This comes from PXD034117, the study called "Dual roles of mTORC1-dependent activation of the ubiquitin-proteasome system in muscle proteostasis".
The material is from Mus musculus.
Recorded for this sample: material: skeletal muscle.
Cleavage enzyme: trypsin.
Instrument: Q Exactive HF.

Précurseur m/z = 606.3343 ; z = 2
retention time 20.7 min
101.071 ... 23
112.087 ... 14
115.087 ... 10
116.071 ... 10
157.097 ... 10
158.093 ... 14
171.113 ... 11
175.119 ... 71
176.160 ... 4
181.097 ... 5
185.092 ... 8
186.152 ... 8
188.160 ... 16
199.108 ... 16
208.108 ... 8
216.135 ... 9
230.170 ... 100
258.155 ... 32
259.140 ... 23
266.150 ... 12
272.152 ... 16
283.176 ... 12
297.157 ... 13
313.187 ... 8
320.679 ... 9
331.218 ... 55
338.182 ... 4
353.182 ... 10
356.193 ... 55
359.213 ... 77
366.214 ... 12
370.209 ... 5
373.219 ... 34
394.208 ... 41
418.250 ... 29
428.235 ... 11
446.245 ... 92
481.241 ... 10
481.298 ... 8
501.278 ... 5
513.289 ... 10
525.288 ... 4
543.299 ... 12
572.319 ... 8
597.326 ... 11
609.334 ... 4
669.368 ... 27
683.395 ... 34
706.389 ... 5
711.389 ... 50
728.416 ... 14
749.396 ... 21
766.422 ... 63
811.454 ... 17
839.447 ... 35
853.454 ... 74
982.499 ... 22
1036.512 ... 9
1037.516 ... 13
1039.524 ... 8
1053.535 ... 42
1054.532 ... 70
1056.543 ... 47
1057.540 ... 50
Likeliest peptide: [TMT6plex]-ESPPAQPTR
Confidence: near certain
PTMs: a TMT 6/10/11-plex tag on the N-terminus
Theoretical neutral mass: 1210.6509 Da
Precursor mass error: +2.6 ppm
Bonds covered: 7 of 8
Protein match: Mitochondrial potassium channel ATP-binding subunit (Abcb8, Q9CXJ4)
Location: 100-108
Species: Mus musculus
Stretches of unproven order: P7-T8
Explained peaks:
- 230.170: tag ion
- 446.245: b_2
- 359.213: b_1
- 853.454: y_8
- 175.119: y_1
- 766.422: y_7
- 331.218: a_1
- 356.193: y_3-NH3
- 711.389: b_5
- 394.208: int PPAQ
- 839.447: b_6
- 683.395: a_5
- 373.219: y_3
- 258.155: y_2-H2O
- 418.250: a_2
- 669.368: y_6
- 259.140: y_2-NH3
- 101.071: immonium Q
- 749.396: y_7-NH3
- 811.454: a_6
- 199.108: int PT
- 158.093: y_1-NH3
- 112.087: immonium R-NH3
- 297.157: int PAQ
- 266.150: int PPA
- 543.299: b_3
- 428.235: b_2-H2O
- 171.113: int PT-CO
- 597.326: p-H2O^2+
- 353.182: int SPPA
- 157.097: int SP-CO
- 572.319: y_5
- 185.092: int SP
- 501.278: y_4
- 181.097: int PT-H2O
- 525.288: b_3-H2O